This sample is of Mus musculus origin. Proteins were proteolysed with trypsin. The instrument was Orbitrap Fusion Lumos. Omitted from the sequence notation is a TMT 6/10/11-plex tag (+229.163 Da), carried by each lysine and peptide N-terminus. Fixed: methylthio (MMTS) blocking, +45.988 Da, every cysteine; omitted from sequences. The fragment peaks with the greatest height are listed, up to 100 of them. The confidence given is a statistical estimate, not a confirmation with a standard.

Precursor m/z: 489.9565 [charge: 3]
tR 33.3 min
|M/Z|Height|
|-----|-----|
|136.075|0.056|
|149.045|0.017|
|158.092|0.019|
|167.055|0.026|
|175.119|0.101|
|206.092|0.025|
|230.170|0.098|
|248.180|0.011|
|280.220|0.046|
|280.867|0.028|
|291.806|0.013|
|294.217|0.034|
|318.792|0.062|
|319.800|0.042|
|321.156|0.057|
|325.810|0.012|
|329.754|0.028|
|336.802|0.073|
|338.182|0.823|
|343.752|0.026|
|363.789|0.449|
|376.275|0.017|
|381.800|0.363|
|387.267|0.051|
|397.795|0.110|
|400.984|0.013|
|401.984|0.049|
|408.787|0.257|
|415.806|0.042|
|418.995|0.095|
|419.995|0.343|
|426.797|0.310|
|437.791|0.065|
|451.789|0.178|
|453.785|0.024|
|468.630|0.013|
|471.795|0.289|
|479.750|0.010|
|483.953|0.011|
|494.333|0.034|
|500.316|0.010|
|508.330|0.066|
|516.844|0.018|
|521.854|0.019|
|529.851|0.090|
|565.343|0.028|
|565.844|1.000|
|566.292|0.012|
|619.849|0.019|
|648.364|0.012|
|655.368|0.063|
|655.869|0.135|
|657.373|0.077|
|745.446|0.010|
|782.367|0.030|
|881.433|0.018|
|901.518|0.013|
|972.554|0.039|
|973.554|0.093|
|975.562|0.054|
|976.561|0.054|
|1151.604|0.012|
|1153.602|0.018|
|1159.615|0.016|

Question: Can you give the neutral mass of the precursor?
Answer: The calculation (m/z − 1.00728) × 3 returns 1466.848 Da.

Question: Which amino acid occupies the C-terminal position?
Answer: Arginine, symbol R.

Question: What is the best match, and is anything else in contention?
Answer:
  KVSEIDYR (99%)

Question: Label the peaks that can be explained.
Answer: 136.075 -> Imm-Y | 158.092 -> y1-NH3 | 175.119 -> y1 | 230.170 -> intact tag | 294.217 -> b1 2+ | 321.156 -> y2-NH3 | 338.182 -> y2 | 343.752 -> b2 2+ | 387.267 -> b3 2+ | 451.789 -> b4 2+ | 483.953 -> precursor-H2O 3+ | 508.330 -> b5 2+ | 565.844 -> b6 2+ | 566.292 -> y4 | 782.367 -> y6 | 881.433 -> y7

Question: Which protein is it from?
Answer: Nebulin (Neb, A0A571BF58), residues 5531 to 5538.